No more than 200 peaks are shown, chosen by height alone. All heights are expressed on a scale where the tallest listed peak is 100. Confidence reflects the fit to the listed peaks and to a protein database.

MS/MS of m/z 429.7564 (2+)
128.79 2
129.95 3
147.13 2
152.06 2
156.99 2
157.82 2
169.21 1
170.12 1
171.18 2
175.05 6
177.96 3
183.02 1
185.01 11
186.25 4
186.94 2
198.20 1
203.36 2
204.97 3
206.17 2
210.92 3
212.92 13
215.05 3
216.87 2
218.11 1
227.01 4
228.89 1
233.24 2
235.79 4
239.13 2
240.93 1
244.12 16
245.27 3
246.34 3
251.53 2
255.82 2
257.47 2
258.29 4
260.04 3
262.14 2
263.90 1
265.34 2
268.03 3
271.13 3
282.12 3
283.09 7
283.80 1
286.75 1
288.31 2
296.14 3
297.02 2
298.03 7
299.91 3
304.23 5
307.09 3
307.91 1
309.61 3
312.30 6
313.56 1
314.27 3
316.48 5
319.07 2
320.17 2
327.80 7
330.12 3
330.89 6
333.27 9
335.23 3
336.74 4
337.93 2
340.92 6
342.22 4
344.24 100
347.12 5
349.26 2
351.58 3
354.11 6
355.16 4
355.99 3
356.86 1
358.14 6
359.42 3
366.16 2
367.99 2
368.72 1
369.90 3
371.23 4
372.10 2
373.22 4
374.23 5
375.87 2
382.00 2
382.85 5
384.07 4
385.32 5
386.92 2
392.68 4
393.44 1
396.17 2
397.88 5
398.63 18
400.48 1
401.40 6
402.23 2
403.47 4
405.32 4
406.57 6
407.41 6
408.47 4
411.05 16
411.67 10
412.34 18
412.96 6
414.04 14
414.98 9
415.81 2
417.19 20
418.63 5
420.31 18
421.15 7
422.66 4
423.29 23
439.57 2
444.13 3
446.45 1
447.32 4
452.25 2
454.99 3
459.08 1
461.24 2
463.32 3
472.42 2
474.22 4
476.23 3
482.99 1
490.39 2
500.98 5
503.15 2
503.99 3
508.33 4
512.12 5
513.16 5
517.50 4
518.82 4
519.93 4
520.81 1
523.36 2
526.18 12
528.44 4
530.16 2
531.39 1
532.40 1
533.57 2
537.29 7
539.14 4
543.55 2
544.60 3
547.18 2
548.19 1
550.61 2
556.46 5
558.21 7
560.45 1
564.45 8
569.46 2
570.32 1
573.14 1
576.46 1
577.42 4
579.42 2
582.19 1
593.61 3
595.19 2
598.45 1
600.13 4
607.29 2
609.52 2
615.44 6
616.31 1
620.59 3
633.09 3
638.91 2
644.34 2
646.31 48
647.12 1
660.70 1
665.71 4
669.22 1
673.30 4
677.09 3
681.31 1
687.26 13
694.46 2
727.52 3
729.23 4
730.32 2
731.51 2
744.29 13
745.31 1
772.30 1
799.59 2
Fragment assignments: 175.05 (y1); 333.27 (y3); 646.31 (y6); 212.92 (b2); 526.18 (b5); 414.04 (y4-H2O); 185.01 (a2); 647.12 (y6 isotope)
Best candidate: IVDVVSAR - high
Monoisotopic mass: 857.4971 Da
Share of listed intensity explained: 13%
Bonds covered: 3 of 7
Protein match: site-specific DNA-methyltransferase (adenine-specific) (Amuc_1915, B2UNL2)
Protein's organism: Akkermansia muciniphila

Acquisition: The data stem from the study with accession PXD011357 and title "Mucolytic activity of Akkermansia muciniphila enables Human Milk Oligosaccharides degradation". Material from Akkermansia muciniphila ATCC BAA-835 was analysed. The study asks whether Akkermansia muciniphila can grow on human milk and degrade human milk oligosaccharides using its mucin-degrading enzymes. Label-free proteomics compared cells grown in basal medium with purified mucin (15 h) against cells grown with 10% human milk (48 h), with 4 biological replicates each and each gel lane cut into three slices. The sample: strain: Muc T (ATCC BAA-835); material: cells; genotype: wild type; medium: basal medium with 0.5% purified mucin; time: 15 h. Peptides were produced with trypsin as the protease. For these measurements the instrument was LTQ Orbitrap and fragmentation was done by CID. Expect fragment mass errors of up to 0.5 m/z.